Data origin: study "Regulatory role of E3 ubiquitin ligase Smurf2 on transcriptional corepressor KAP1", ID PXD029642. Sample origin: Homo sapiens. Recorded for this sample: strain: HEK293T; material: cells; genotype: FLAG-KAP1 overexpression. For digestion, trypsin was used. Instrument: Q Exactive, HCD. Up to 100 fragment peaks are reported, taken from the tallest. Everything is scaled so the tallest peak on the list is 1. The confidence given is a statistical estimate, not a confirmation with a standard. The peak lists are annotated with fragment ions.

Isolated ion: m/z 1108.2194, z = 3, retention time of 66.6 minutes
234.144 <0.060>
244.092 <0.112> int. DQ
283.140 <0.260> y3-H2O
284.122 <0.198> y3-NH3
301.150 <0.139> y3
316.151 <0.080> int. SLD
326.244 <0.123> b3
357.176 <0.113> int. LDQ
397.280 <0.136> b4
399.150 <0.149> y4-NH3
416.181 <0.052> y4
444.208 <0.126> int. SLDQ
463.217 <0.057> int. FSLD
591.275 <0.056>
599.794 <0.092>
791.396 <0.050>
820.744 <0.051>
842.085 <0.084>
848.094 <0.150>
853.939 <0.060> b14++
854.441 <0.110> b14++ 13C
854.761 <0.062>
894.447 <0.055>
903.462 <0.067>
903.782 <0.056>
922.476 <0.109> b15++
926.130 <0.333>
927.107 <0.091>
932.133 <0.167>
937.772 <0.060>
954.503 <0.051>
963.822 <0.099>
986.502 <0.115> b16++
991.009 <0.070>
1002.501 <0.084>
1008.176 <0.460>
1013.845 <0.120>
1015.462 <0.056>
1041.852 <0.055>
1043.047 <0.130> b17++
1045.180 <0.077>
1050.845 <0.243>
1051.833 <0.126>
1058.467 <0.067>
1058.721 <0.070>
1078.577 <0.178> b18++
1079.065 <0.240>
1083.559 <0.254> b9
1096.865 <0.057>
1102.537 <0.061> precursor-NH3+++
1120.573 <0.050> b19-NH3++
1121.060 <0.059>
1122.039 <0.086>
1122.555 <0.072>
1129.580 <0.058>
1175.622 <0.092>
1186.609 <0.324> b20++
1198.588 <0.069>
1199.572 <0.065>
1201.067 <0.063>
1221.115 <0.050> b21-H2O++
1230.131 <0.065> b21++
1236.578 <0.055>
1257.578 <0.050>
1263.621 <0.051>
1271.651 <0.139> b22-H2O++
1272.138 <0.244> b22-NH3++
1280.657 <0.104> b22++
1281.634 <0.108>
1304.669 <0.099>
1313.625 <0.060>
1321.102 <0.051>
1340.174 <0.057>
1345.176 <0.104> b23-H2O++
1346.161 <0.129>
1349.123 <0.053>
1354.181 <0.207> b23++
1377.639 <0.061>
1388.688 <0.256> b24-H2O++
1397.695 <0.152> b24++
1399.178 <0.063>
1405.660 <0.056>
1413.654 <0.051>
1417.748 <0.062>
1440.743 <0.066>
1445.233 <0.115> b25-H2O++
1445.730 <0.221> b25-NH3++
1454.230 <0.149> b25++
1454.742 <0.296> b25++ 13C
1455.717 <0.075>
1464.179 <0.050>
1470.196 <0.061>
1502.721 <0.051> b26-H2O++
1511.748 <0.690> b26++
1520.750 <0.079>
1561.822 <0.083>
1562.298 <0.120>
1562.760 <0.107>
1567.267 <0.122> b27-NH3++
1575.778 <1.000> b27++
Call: VLLALFC[Carbamidomethyl]HEPC[Carbamidomethyl]RPLHQLATDSTFSLDQPG (99%)
PTMs: carbamidomethylation on C7 and carbamidomethylation on C11; Molecular formula: C147H228N40O44S2; Theoretical neutral mass: 3321.6275 Da; Error: +2.7 ppm; Intensity explained: 56%; Bonds covered: 16 of 28; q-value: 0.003; From protein: Transcription intermediary factor 1-beta (TRIM28, Q13263); Protein positions: 707-735; Neutral mass: 3321.636 Da; Peptide ends: one end was not made by the enzyme